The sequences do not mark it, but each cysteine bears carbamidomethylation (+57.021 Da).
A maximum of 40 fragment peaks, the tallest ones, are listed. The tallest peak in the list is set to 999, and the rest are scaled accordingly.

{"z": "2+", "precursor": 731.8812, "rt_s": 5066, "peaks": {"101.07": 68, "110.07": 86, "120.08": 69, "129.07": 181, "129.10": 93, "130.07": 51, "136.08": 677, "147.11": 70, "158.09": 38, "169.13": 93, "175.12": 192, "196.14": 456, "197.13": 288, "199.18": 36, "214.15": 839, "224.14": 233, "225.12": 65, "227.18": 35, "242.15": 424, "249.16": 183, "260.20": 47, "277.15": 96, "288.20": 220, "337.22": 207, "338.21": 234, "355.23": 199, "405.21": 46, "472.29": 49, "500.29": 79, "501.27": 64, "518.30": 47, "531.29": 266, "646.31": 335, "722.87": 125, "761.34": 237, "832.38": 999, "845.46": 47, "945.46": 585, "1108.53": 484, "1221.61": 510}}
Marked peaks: {"y1": 175.12, "y2": 288.20, "y4": 531.29, "y5": 646.31, "y6": 761.34, "y7": 832.38, "y8": 945.46, "y9": 1108.53, "y10": 1221.61, "b2": 242.15, "b3": 355.23, "b4": 518.30, "y1-NH3": 158.09, "b2-H2O": 224.14, "b2-NH3": 225.12, "b3-H2O": 337.22, "b3-NH3": 338.21, "b4-H2O": 500.29, "b4-NH3": 501.27, "a1": 101.07, "a2": 214.15, "p-H2O²⁺": 722.87, "internal IL-CO": 199.18, "internal IL": 227.18, "internal LY-CO": 249.16, "internal LY": 277.15, "immonium Y": 136.08}
Sequence: QILYIADDNEIR
Probability: 0.99
Modifications: none; Calculated mass: 1461.7464 Da; Cleavages seen: 9 of 11; Source protein: Low density lipoprotein receptor-related protein 1Ab (LOC127376798, A0A8C4EJQ8); Position in protein: 3871-3882; Species: Dicentrarchus labrax; Neutral mass: 1461.748 Da; Residues the ladder does not order: Q1-I2, N9-E10

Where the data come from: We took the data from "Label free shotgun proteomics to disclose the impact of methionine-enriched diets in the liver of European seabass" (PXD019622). Material from Dicentrarchus labrax was analysed. Sample conditions: material: liver; time: 85 days of feeding. Protease: trypsin. Measurements were performed with Q Exactive as the instrument.